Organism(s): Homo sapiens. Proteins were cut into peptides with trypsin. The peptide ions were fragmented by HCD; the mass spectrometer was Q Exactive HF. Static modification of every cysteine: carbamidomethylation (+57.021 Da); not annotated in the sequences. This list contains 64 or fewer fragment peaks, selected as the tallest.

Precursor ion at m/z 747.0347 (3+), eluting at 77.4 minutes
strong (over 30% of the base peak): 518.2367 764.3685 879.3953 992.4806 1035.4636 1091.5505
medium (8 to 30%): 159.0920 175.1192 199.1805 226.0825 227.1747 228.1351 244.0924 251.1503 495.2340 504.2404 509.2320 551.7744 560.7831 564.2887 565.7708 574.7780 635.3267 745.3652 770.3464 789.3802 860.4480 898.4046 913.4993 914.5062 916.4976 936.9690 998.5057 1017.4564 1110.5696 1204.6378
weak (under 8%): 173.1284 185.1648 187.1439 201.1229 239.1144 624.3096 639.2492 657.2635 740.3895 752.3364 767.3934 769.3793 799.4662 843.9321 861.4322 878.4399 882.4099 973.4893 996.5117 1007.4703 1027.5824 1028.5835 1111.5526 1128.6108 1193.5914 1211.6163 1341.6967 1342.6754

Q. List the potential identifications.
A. ENFEHIQHIVIDEAQNFR 0.99

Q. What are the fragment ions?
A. 175.1192 -> y1 | 564.2887 -> y4 | 635.3267 -> y5 | 764.3685 -> y6 | 879.3953 -> y7 | 992.4806 -> y8 | 1091.5505 -> y9 | 1204.6378 -> y10 | 1341.6967 -> y11 | 860.4480 -> y14 2+ | 998.5057 -> y16 2+ | 244.0924 -> b2 | 657.2635 -> b5 | 770.3464 -> b6 | 898.4046 -> b7 | 1035.4636 -> b8 | 518.2367 -> b8 2+ | 574.7780 -> b9 2+ | 624.3096 -> b10 2+ | 226.0825 -> b2-H2O | 639.2492 -> b5-H2O | 752.3364 -> b6-H2O | 1017.4564 -> b8-H2O | 509.2320 -> b8-H2O 2+ | 565.7708 -> b9-H2O 2+ | 1007.4703 -> a8 | 251.1503 -> int HI

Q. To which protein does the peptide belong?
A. Schlafen family member 11 (SLFN11, Q7Z7L1), residues 657 to 674.

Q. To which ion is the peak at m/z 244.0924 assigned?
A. m/z 244.0924 = b2; the first 2 residues (EN), charge 1+.

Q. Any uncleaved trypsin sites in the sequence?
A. No site was missed.